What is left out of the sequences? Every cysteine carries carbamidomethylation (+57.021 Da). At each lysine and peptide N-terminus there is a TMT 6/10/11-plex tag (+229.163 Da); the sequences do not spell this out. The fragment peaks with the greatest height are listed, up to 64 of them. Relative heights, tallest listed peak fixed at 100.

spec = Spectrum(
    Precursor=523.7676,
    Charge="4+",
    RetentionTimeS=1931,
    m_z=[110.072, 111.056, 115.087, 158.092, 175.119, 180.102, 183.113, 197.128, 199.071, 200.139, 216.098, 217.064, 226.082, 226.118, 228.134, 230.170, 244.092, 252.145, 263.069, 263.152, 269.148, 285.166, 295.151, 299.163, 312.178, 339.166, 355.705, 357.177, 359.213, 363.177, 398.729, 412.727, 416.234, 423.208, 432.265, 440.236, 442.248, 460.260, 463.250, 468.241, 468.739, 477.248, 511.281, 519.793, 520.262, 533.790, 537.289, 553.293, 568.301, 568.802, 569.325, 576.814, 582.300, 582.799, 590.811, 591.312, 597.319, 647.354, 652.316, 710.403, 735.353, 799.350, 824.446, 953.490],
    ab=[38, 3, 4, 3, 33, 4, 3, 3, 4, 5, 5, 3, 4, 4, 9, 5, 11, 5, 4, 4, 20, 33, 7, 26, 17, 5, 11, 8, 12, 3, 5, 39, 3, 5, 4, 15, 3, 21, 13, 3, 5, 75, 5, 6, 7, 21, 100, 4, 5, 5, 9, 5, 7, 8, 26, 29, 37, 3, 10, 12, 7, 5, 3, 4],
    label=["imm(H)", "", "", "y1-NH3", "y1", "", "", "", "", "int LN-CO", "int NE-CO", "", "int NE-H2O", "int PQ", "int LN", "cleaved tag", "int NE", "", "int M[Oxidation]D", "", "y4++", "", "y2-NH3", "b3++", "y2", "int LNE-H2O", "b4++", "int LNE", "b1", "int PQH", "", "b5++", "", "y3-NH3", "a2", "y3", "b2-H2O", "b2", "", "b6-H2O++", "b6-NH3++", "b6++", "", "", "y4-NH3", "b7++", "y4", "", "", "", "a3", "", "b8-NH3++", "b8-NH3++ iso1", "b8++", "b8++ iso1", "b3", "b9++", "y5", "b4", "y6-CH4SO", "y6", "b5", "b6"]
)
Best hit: ETHLNELNIM[Oxidation]DPQHR [secure]
Modified residues: oxidation on M10
Error: +2.0 ppm
Matched intensity: 85%
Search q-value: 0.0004
Protein match: SAM and SH3 domain containing 3 (Sash3, F7EM42)
Residues: 289-303
Order taken from the database: none

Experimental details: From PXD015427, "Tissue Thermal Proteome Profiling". In terms of species, the sample is from Rattus norvegicus. Thermal proteome profiling is applied to tissues from animals dosed with the histone deacetylase inhibitor panobinostat, and to whole blood, to map proteome-wide thermal stability and organ-specific target and off-target engagement. Samples heated across a temperature range are multiplexed with TMT10 labels, so each run holds several temperature points. Peptides were produced with trypsin as the protease. MS2 spectra: HCD, acquired on Q Exactive.